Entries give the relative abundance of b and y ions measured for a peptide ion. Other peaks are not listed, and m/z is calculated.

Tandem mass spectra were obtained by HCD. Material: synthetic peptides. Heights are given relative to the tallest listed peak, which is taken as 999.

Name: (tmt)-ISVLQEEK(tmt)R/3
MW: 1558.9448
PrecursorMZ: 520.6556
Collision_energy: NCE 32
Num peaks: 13
175.119 666 y1
266.692 999 y2^2
331.213 444 y3^2
343.254 222 b1
430.286 111 b2
529.355 777 b3
565.840 222 y7^2
609.356 777 y8^2
642.439 555 b4
693.424 888 b8^2
770.497 222 b5
899.540 222 b6
1028.583 222 b7

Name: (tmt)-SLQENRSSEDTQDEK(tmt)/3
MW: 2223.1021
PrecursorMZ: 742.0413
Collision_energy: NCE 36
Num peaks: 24
317.202 94 b1
376.276 187 y1
430.286 73 b2
479.269 83 b6^2
505.318 437 y2
558.345 125 b3
620.345 177 y3
630.823 94 b9^2
687.387 219 b4
688.336 999 b10^2
712.347 42 y10^2
748.404 104 y4
769.368 302 y11^2
801.430 83 b5
802.889 73 b12^2
849.452 552 y5
860.403 656 b13^2
897.919 94 y13^2
924.924 156 b14^2
954.461 135 y14^2
964.478 135 y6
1180.553 62 y8
1267.585 73 y9
1375.665 62 b10

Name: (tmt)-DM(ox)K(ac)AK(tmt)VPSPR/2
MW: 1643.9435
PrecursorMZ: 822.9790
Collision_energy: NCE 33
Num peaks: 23
175.119 250 y1
272.172 450 y2
345.197 969 b1
359.204 80 y3
456.257 999 y4
456.795 60 y6^2
492.233 100 b2
492.314 120 y7^2
545.820 100 b5^2
555.325 360 y5
577.366 180 y8^2
595.354 170 b6^2
650.884 969 y9^2
662.338 130 b3
687.397 230 b8^2
733.375 100 b4
735.923 90 b9^2
912.583 220 y6
983.620 420 y7
1090.633 130 b5
1153.725 210 y8
1189.702 150 b6
1300.761 120 y9

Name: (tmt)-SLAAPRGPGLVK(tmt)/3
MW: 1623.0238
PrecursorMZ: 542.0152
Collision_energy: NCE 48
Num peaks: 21
317.202 549 b1
371.755 10 y5^2
376.276 679 y1
413.261 130 b6^2
430.286 619 b2
441.772 10 b7^2
475.344 360 y2
501.323 999 b3
518.809 40 b9^2
526.843 40 y8^2
572.361 709 b4
575.351 30 b10^2
588.428 70 y3
597.880 30 y10^2
624.885 10 b11^2
645.450 150 y4
654.422 20 y11^2
669.413 20 b5
742.502 100 y5
799.524 120 y6
1123.715 10 y9

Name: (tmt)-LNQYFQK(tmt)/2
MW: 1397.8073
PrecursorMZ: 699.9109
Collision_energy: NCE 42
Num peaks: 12
343.254 999 b1
376.276 939 y1
457.297 899 b2
504.334 529 y2
585.356 919 b3
651.403 480 y3
748.419 450 b4
814.466 210 y4
895.488 190 b5
942.525 50 y5
1023.546 70 b6
1056.568 100 y6

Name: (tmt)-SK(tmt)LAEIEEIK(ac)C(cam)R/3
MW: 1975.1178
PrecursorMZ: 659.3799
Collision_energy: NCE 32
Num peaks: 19
175.119 160 y1
335.150 70 y2
337.734 170 b2^2
394.276 320 b3^2
429.794 410 b4^2
494.316 899 b5^2
505.255 130 y3
550.858 410 b6^2
615.379 559 b7^2
618.339 330 y4
679.900 999 b8^2
736.442 360 b9^2
747.382 280 y5
821.495 210 b10^2
830.469 190 y11^2
876.424 310 y6
989.508 300 y7
1118.551 140 y8
1189.588 80 y9

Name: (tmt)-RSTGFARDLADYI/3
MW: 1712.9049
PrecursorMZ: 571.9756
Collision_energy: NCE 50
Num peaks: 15
132.102 999 y1
193.639 444 b1^2
295.165 222 y2
316.190 222 b4^2
386.271 500 b1
389.724 555 b5^2
425.243 500 b6^2
503.293 388 b7^2
560.807 722 b8^2
617.349 111 b9^2
631.372 222 b4
652.867 388 b10^2
710.381 278 b11^2
778.441 222 b5
849.478 444 b6

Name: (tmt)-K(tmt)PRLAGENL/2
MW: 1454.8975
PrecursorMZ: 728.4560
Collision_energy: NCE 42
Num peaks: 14
132.102 50 y1
246.145 120 y2
477.337 70 b4^2
503.246 30 y5
512.855 100 b5^2
541.366 150 b6^2
587.428 999 b1
605.887 579 b7^2
616.330 40 y6
662.909 370 b8^2
772.431 40 y7
840.582 30 b3
869.484 679 y8
1210.767 30 b7